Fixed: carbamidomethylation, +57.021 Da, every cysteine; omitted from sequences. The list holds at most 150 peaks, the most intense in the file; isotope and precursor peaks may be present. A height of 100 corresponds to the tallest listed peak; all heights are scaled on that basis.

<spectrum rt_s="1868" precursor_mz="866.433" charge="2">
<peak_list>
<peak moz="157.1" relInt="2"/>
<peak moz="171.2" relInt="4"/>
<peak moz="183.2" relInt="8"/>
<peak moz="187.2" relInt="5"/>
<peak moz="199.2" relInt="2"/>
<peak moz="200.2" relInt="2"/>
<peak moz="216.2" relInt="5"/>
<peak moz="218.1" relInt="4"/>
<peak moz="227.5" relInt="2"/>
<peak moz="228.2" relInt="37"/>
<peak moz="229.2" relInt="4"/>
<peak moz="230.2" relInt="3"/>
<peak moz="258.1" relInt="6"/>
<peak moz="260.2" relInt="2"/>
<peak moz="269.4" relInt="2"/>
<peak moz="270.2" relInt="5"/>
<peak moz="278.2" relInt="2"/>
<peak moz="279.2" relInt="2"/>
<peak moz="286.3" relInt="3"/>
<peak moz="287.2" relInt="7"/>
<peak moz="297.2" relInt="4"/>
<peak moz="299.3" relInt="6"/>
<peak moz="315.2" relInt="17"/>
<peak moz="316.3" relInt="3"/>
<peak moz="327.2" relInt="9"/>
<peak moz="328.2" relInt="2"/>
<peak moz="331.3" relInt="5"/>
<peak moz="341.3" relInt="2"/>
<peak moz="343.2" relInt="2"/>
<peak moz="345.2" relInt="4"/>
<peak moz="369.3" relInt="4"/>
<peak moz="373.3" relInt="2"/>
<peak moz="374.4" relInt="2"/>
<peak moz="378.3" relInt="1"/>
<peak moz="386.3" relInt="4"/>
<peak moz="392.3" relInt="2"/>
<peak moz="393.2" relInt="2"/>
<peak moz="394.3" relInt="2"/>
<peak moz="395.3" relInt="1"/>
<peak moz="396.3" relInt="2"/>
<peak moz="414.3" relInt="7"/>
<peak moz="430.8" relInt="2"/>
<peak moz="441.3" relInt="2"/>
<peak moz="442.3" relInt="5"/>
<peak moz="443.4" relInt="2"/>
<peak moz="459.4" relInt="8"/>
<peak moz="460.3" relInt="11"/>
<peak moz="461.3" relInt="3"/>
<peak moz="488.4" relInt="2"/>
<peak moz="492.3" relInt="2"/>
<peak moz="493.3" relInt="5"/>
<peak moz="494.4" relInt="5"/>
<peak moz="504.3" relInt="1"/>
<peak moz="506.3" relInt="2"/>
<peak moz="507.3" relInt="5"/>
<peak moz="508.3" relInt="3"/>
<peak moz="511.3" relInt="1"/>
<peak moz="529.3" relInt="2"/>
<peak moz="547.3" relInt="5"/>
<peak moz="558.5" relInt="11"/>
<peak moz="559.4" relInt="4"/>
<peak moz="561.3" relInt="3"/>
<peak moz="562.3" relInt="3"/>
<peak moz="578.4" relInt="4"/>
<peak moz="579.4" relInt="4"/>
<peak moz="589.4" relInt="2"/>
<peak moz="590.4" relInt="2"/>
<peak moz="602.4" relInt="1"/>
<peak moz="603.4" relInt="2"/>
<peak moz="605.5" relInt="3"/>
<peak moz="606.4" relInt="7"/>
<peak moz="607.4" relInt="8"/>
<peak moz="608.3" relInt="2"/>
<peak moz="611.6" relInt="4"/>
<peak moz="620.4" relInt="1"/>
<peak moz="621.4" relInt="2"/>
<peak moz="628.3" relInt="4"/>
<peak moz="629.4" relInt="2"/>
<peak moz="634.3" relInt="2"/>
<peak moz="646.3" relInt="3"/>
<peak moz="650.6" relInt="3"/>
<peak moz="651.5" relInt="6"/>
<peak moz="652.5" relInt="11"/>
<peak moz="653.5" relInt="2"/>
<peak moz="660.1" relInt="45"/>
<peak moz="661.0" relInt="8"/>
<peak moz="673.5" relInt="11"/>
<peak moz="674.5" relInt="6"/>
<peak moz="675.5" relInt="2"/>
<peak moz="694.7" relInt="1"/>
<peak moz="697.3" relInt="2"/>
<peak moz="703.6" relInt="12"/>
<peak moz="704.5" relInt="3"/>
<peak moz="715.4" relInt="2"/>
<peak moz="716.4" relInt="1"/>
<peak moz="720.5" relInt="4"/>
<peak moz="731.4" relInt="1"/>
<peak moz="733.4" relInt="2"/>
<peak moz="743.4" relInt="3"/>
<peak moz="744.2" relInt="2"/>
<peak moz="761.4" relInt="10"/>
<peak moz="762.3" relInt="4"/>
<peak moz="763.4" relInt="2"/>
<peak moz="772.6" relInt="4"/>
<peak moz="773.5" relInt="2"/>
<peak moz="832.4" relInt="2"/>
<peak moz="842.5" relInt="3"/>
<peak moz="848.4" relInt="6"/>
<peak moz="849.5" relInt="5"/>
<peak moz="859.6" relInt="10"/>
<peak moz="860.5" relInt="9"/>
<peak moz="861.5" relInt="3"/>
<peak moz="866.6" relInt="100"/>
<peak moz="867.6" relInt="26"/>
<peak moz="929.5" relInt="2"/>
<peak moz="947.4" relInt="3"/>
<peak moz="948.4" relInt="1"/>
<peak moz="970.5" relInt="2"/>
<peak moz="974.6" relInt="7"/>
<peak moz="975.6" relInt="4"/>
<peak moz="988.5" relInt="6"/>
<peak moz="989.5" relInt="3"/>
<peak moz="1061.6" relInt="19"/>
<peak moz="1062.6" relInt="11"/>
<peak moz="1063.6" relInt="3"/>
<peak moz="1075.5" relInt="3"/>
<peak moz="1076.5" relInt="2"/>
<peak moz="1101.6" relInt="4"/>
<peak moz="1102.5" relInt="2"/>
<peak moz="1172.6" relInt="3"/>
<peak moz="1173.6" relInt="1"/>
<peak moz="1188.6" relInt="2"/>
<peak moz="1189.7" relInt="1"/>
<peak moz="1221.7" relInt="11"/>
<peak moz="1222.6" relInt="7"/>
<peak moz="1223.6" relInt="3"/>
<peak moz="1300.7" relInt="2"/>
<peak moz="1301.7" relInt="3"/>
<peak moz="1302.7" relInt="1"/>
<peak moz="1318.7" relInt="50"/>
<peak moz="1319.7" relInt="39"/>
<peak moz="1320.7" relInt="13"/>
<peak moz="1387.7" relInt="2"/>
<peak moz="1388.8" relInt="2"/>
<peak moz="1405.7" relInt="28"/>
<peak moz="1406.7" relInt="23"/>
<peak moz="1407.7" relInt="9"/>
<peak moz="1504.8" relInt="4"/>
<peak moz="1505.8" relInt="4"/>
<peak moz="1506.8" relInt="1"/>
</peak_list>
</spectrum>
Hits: {"GAVVSPCSDSVDVQLAK": "99%"}
Calculated mass: 1730.8509 Da
Matched intensity: 46%
Cleavages seen: 13 of 16
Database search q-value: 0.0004
Neutral mass: 1730.851 Da
Order taken from the database: G1-V3, A16-K17
Fragment matches: y2 (218.1), b3 (228.2), a4 (299.3), b4 (327.2), y3 (331.3), a5 (386.3), b5-H2O (396.3), b5 (414.3), y4-H2O (441.3), y4-NH3 (442.3), y4-NH3 iso1 (443.4), y4 (459.4), b6-H2O (493.3), b6-NH3 (494.4), b6 (511.3), y5 (558.5), y5 iso1 (559.4), y12++ (660.1), y6 (673.5), y6 iso1 (674.5), y13++ (703.6), y7 (772.6), y7 iso1 (773.5), y8 (859.6), y9 (974.6), y9 iso1 (975.6), y10 (1061.6), y10 iso1 (1062.6), y11 (1221.7), y11 iso1 (1222.6), y12-H2O (1300.7), y12-NH3 (1301.7), y12-NH3 iso1 (1302.7), y12 (1318.7), y12 iso1 (1319.7), y13-H2O (1387.7), y13 (1405.7), y13 iso1 (1406.7), y14 (1504.8), y14 iso1 (1505.8)

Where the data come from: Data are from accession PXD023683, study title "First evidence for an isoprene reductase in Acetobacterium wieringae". Recorded for this sample: organism: enrichment culture (Acetobacterium wieringae and Comamonas sp.); material: cells; medium: H2/bicarbonate minimal medium; treatment: isoprene; time: 10 days. Digest: trypsin. Fragmentation was carried out by HCD, with Orbitrap Fusion Lumos as the instrument. Fragment m/z values are accurate only to about 0.5.